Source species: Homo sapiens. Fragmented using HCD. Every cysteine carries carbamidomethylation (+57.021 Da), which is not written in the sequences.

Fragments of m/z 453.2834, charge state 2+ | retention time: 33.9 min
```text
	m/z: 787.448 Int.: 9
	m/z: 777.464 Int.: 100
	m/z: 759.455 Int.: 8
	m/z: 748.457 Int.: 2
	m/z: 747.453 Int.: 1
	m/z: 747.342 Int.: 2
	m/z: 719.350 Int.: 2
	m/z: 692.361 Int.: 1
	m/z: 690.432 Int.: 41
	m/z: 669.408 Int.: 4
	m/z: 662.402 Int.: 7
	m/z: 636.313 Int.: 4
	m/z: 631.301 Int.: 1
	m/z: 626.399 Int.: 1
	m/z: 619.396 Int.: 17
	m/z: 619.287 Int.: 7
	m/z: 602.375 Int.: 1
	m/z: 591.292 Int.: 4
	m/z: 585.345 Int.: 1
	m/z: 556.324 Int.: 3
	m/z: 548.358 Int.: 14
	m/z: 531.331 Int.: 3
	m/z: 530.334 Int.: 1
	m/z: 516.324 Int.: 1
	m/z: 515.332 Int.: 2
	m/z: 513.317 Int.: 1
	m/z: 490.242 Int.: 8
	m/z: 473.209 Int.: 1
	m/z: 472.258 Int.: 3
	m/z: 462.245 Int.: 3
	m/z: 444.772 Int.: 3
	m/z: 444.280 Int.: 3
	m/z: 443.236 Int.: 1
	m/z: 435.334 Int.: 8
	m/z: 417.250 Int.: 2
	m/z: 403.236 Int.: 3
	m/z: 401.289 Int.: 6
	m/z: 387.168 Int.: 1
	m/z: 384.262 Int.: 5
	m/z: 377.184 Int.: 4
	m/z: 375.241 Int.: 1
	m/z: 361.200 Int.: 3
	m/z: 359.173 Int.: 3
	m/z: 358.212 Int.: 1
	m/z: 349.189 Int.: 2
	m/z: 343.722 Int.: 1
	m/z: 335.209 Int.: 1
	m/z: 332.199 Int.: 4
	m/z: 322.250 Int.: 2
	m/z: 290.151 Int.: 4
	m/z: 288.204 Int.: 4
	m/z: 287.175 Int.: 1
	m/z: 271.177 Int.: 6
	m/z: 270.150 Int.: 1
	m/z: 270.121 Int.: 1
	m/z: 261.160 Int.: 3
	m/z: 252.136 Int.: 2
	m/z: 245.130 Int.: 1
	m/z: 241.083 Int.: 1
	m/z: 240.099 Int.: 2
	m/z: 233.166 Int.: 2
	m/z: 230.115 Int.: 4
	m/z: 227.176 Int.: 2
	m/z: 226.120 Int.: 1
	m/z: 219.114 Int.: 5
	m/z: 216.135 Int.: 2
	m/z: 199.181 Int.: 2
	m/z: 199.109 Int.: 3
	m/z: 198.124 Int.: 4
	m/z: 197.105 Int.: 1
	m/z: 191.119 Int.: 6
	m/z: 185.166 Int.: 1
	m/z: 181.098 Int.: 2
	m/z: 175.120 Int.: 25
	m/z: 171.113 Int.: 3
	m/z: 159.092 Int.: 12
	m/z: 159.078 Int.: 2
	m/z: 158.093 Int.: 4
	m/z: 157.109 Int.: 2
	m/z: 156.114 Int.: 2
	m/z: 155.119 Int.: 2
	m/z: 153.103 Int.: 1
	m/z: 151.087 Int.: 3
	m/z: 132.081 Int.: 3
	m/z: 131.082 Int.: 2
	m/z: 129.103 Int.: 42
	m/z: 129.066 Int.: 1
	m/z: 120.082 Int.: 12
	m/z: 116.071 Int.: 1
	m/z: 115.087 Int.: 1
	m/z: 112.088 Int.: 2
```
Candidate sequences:
#1 KSAAFLLR (near certain, 99%)
Calculated monoisotopic mass: 904.5494 Da | Mass error: +3.1 ppm | Explained intensity: 63% | Cleavages seen: 7 of 7 | Protein match: Beta-glucuronidase (GUSB, P08236) | Protein positions: 616-623 | Taxon: Homo sapiens
Assignments: imm(R-NH3) at 112.09, imm(F) at 120.08, internal SA-CO at 131.08, y(1)-H2O at 157.11, y(1)-NH3 at 158.09, internal SA at 159.08, y(1) at 175.12, internal AF-CO at 191.12, b(2)-H2O at 198.12, b(2)-NH3 at 199.11, internal LL-CO at 199.18, b(2) at 216.14, internal AF at 219.11, internal LL at 227.18, internal SAA at 230.12, internal FL-CO at 233.17, internal FL at 261.16, b(3)-NH3 at 270.15, y(2)-NH3 at 271.18, b(3) at 287.18, y(2) at 288.20, internal AAF at 290.15, internal AFL at 332.20, b(4) at 358.21, internal SAAF at 377.18, y(3)-NH3 at 384.26, y(3) at 401.29, internal AAFL at 403.24, precursor-H2O²⁺ at 444.28, precursor-NH3²⁺ at 444.77, y(4)-NH3 at 531.33, y(4) at 548.36, y(5)-NH3 at 602.38, y(5) at 619.40, y(6) at 690.43, y(7)-H2O at 759.46, y(7) at 777.46